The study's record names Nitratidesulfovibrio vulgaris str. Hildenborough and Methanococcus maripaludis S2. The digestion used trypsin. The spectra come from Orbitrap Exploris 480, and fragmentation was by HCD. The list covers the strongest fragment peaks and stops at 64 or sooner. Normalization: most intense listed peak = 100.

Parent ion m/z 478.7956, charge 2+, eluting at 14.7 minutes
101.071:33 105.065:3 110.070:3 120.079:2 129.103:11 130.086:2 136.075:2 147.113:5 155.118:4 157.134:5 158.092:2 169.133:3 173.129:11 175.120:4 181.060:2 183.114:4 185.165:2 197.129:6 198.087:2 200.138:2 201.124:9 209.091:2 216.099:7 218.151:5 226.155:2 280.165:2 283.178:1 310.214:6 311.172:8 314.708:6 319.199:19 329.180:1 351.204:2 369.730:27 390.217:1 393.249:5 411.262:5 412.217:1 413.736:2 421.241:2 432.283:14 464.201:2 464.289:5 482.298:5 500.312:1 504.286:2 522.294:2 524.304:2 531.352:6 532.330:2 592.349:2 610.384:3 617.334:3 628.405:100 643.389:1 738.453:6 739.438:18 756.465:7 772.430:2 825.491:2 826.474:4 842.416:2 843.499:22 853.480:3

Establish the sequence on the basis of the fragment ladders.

Precursor: m/z 478.7956; charge: 2+; neutral mass: 955.577 Da.

Start at 19.018 (water plus a proton) and follow the y series from the C-terminus:
y1 147.113: +128.095 = K
y2 218.151: +71.038 = A
y3 319.199: +101.048 = T
y4 432.283: +113.084 = L/I
y5 531.352: +99.069 = V
y6 628.405: +97.053 = P
y7 756.465: +128.060 = Q
y8 843.499: +87.034 = S
Remaining mass between the last y ion and MH+: 113.08 = L/I

b ladder as read from the N-terminus, with a proton (1.007) as the base:
b2 201.124: +200.117 = a gap (could be L/I + S, or T + V, in either order)
b3 329.180: +128.056 = Q
b(n) 739.438: +410.258 = a stretch that the mass alone does not identify
Spacing between the final b ion and MH+ minus water: 199.14 = a gap (could be A + K, in either order)

The matching sequence is LSQPVITAK, which has a calculated mass of 955.570 Da. Note that the steps do not separate L from I.

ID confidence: 99%
Peak annotations: 628.405: y6, 101.071: imm(Q), 369.730: y7-18^2, 843.499: y8, 319.199: y3, 739.438: b7, 432.283: y4, 129.103: y1-18, 173.129: a2, 201.124: b2, 311.172: b3-18, 216.099: internal-SQ, 756.465: y7, 197.129: internal-PV, 531.352: y5, 310.214: internal-PVI, 314.708: y6^2, 738.453: y7-18, 411.262: internal-PVIT, 147.113: y1, 218.151: y2, 482.298: internal-PVITA, 183.114: b2-18, 826.474: y8-17, 169.133: internal-PV-28, 825.491: y8-18, 198.087: internal-SQ-18, 413.736: y8-17^2, 130.086: y1-17, 329.180: b3, 412.217: internal-SQPV